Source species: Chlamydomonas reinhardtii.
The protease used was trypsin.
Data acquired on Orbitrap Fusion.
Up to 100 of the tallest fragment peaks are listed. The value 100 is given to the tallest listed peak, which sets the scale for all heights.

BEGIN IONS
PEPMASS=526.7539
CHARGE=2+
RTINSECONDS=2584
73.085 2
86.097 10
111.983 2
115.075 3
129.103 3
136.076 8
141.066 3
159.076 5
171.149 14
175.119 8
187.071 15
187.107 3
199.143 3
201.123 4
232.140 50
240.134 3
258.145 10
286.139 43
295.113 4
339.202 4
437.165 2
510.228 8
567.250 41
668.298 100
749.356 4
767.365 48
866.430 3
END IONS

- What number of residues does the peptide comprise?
  A total of 10 residues.

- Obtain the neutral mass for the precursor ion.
  That works out to 1051.493 Da: (m/z − 1.00728) × 2.

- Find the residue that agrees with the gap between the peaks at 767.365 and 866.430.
  Peak-to-peak difference 99.065; matches valine (V), residue mass 99.068.

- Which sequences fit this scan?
  ADVVTGYDGR
Confidence: 99%

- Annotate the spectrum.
  imm. Y: 136.076
a2: 159.076
int(VV-CO): 171.149
y1: 175.119
b2: 187.071
int(VV): 199.143
int(VT): 201.123
y2: 232.140
a3: 258.145
b3: 286.139
int(TGYD): 437.165
y4: 510.228
y5: 567.250
y6: 668.298
y7-H2O: 749.356
y7: 767.365
y8: 866.430

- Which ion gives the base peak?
  The ion y6 gives the peak at m/z 668.298; it corresponds to the last 6 residues (TGYDGR), charge 1+.

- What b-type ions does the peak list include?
  b2 and b3.